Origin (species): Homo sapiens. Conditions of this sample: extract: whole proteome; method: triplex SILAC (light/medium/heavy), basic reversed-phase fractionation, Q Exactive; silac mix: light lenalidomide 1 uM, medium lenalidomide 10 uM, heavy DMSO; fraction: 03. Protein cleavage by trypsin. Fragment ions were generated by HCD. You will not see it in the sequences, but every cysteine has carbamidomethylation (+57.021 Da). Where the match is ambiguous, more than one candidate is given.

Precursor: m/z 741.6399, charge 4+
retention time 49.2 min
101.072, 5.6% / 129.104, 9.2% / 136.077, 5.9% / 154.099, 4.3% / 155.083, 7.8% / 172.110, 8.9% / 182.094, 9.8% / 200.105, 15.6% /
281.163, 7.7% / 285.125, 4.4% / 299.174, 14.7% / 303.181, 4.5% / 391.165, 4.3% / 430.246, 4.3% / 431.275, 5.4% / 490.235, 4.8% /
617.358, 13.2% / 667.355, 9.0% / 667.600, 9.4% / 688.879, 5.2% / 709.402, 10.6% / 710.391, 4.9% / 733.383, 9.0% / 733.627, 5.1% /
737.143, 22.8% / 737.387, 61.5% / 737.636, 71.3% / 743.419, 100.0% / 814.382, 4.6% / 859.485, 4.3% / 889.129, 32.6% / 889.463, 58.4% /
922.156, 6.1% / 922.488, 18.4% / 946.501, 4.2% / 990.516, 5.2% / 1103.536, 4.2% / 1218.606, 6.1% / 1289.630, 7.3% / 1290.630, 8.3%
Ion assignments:
- precursor-NH3^4+ 13C, 737.636
- precursor-NH3^4+, 737.387
- y23^3+ 13C, 889.463
- y23^3+, 889.129
- precursor-H2O^4+, 737.143
- b18-NH3^2+, 922.488
- b2, 200.105
- b3, 299.174
- y4, 617.358
- b2-H2O, 182.094
- a2, 172.110
- y10 13C, 1290.630
- PG internal, 155.083
- b3-H2O, 281.163
- y10, 1289.630
- y24^3+, 922.156
- a1, 101.072
- y3, 431.275
- b10-NH3, 990.516
- y2, 303.181
- y6^2+, 430.246
- y6, 859.485
Ranked matches: {"QAVPGRPGPFPSKQQVADEDEIWKQR": "90%"}
Mods: none
Molecular formula: C131H203N39O40
Calculated mass: 2962.5050 Da
Order not shown by the fragments: Q1-A2, P4-V16, A17-D20, E21-I22, Q25-R26